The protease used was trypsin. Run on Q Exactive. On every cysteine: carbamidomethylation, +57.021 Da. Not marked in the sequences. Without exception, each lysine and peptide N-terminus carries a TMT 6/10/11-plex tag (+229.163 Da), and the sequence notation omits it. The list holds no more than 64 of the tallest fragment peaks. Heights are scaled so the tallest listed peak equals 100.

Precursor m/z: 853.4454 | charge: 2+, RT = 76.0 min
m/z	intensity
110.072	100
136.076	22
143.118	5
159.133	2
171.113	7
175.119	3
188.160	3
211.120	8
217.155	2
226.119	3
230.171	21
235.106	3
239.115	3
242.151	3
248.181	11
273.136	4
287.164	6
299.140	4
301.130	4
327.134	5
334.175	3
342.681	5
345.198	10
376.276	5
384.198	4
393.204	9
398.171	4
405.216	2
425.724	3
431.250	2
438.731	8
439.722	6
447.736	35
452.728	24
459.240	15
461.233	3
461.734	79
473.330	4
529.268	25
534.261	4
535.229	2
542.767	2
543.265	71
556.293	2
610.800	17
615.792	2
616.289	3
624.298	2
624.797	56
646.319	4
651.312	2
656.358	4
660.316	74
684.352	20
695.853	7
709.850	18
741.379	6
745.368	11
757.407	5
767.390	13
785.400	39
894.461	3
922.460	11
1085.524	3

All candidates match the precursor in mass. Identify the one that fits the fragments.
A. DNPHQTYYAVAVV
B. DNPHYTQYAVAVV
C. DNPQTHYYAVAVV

Answer: C

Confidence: very strong
Fragment matches: 110.072 is Imm-H, 136.076 is Imm-Y, 143.118 is int AV-CO, 171.113 is int AV, 211.120 is int TH-CO, 217.155 is y(2), 226.119 is int PQ, 230.171 is tag ion, 235.106 is int YA, 239.115 is int TH, 242.151 is int AVA, 273.136 is int HY-CO, 299.140 is int YY-CO, 301.130 is int HY, 327.134 is int YY, 334.175 is int YAV, 345.198 is b(1), 398.171 is int YYA, 405.216 is int YAVA, 431.250 is a(2), 452.728 is b(6)-H2O++, 459.240 is b(2), 461.734 is b(6)++, 534.261 is b(7)-H2O++, 535.229 is int HYYA, 543.265 is b(7)++, 556.293 is b(3), 615.792 is b(8)-H2O++, 616.289 is b(8)-NH3++, 624.797 is b(8)++, 651.312 is b(9)-H2O++, 656.358 is a(4), 660.316 is b(9)++, 684.352 is b(4), 709.850 is b(10)++, 745.368 is b(11)++, 757.407 is a(5), 767.390 is b(5)-H2O, 785.400 is b(5), 894.461 is a(6), 922.460 is b(6), 1085.524 is b(7)